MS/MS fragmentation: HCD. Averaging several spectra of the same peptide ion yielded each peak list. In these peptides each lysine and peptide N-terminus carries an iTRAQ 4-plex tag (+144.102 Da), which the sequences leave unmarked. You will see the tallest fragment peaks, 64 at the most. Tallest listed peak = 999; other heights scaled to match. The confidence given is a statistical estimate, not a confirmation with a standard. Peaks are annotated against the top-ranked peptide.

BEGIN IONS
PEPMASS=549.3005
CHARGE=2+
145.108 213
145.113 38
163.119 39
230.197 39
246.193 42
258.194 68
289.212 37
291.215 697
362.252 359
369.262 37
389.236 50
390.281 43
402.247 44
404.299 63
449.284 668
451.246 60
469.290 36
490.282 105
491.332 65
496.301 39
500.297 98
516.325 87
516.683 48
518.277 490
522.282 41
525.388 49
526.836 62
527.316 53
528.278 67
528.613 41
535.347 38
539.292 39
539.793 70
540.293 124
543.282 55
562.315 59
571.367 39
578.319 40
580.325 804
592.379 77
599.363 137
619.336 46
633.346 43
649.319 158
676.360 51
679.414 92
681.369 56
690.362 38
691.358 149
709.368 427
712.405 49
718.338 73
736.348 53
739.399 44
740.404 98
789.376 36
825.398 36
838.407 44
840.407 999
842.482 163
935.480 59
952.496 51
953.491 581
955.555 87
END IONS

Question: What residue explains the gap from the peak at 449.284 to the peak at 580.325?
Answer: Gap: 131.041 | Match: methionine (M) | Residue mass: 131.040

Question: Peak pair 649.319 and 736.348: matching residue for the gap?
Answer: The spacing comes out at 87.029. That corresponds to serine (S), residue mass 87.032.

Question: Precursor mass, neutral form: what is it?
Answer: It comes to 1096.586 Da, via (m/z − 1.00728) × 2.

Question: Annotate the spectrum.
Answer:
mz,ion
291.215,y1
362.252,y2
449.284,y3
580.325,y4
709.368,y5
840.407,y6
258.194,b1
389.236,b2
518.277,b3
649.319,b4
736.348,b5
562.315,y4-H2O
691.358,y5-H2O
718.338,b5-H2O
789.376,b6-H2O
230.197,a1
490.282,a3
540.293,p-H2O²⁺
145.108,tag ion

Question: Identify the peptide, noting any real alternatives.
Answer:
1) IMEMSAK - 0.99

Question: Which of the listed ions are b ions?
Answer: b1, b2, b3, b4 and b5.

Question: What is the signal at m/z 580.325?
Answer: The ion y4 gives the peak at m/z 580.325; it corresponds to the last 4 residues (MSAK), charge 1+.

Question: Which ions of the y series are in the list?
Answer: y1, y2, y3, y4, y5 and y6.